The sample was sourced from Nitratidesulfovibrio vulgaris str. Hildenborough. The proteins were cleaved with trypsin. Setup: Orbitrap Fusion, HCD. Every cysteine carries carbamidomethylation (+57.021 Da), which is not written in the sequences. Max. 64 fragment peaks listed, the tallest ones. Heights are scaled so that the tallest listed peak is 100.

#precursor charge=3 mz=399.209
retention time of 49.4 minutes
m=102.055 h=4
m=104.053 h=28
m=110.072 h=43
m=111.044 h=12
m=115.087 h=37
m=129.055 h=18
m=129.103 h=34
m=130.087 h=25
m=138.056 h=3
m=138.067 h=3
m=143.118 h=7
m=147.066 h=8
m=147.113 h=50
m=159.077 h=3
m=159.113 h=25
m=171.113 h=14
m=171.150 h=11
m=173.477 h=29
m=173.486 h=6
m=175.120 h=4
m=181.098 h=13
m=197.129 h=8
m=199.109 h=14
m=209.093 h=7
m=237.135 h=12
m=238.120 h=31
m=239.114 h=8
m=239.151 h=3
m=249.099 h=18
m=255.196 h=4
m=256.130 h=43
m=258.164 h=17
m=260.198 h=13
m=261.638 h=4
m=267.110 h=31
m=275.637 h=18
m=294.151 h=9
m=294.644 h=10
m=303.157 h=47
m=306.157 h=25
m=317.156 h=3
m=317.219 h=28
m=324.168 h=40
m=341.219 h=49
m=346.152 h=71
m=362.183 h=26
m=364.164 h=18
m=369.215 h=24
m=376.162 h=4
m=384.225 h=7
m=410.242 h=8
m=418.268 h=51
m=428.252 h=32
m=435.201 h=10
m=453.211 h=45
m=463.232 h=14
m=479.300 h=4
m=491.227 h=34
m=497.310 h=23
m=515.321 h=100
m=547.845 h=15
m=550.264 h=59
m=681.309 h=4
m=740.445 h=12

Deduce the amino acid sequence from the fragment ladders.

At charge 3+, a precursor m/z of 399.209 gives a neutral mass of 1194.605 Da.

In the y series, reading runs from the C-terminus and begins at water plus a proton (19.018):
y1 147.113: +128.095 = K
y2 260.198: +113.085 = L/I
y3 317.219: +57.021 = G
y4 418.268: +101.049 = T
y5 515.321: +97.053 = P
The gap from the last y ion to the whole peptide (MH+) is 680.29, which corresponds to a gap of unknown composition

b-ion ladder, read starting at the N-terminus, from a single proton (1.007):
b? 324.168: +323.161 = a gap of unknown composition
b? 453.211: +129.043 = E
b? 550.264: +97.053 = P
b? 681.309: +131.045 = M

Combined: [323.161]EPMPTGLK. These steps give only the mass of each gap. Any L could be I.

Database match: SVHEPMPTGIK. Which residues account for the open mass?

323.161 Da is SVH, whose residues add up to 323.159.
Total: 1194.607 Da calculated, 1194.605 Da from the precursor.

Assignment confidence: 99%
Peak labels:
- y5, 515.321
- int HEP-H2O, 346.152
- b5, 550.264
- y4, 418.268
- y1, 147.113
- b4, 453.211
- immonium H, 110.072
- int PTG, 256.130
- b3, 324.168
- y1-H2O, 129.103
- int PTG-H2O, 238.120
- int HE, 267.110
- immonium M, 104.053
- y3, 317.219
- b3-H2O, 306.157
- y3²⁺, 159.113
- y1-NH3, 130.087
- int PTGI, 369.215
- y5-H2O, 497.310
- int HE-H2O, 249.099
- b5²⁺, 275.637
- int HEP, 364.164
- y5²⁺, 258.164
- int PT, 199.109
- int GI, 171.113
- int VHEP, 463.232
- y2, 260.198
- int PT-H2O, 181.098
- int VH, 237.135
- b4-H2O, 435.201
- int HE-CO, 239.114
- int GI-CO, 143.118
- immonium E, 102.055
- b6, 681.309
- int TG, 159.077